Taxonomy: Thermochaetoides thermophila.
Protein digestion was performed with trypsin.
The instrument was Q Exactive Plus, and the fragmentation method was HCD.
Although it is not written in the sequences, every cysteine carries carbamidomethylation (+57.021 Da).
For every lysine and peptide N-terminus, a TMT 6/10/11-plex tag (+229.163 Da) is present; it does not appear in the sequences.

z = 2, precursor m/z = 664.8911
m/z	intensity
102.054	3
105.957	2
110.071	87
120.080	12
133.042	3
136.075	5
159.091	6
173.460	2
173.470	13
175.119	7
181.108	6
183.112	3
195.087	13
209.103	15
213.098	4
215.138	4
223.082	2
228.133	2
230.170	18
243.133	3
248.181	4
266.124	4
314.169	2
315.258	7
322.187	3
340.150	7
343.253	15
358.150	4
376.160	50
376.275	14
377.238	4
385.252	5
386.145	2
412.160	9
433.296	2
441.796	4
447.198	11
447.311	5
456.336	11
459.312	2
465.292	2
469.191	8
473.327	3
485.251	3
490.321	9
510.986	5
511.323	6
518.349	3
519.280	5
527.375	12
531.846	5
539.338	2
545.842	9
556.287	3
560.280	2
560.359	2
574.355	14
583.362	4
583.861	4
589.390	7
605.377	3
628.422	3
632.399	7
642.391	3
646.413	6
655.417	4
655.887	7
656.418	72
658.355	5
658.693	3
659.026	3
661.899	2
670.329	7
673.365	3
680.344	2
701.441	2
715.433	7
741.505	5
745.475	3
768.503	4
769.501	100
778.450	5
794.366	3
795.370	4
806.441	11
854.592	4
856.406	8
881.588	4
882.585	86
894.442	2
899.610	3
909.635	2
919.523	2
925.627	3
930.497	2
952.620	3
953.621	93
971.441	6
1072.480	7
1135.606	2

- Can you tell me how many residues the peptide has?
  Residue count: 10.

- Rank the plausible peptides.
  ILAEILAHGY (0.99)

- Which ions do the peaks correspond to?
  102.054 (Imm-E); 110.071 (Imm-H); 136.075 (Imm-Y); 181.108 (int AH-CO); 195.087 (int HG); 209.103 (int AH); 215.138 (int EI-CO); 230.170 (cleaved tag); 243.133 (int EI); 266.124 (int AHG); 314.169 (int LAE); 315.258 (a1); 322.187 (int LAH); 343.253 (b1); 358.150 (y3-H2O); 376.160 (y3); 447.198 (y4); 456.336 (b2); 527.375 (b3); 545.842 (b8++); 560.280 (y5); 574.355 (b9++); 628.422 (a4); 655.887 (precursor-H2O++); 656.418 (b4); 673.365 (y6); 741.505 (a5); 769.501 (b5); 854.592 (a6); 882.585 (b6); 925.627 (a7); 953.621 (b7)

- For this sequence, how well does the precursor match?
  m/z calculated: 664.8924. Resulting error: -2.0 ppm.

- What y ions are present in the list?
  y3, y4, y5 and y6.

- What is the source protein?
  RNA recognition motif-containing protein (CTHT_0044440, G0S940, Chaetomium thermophilum), residues 109 to 118.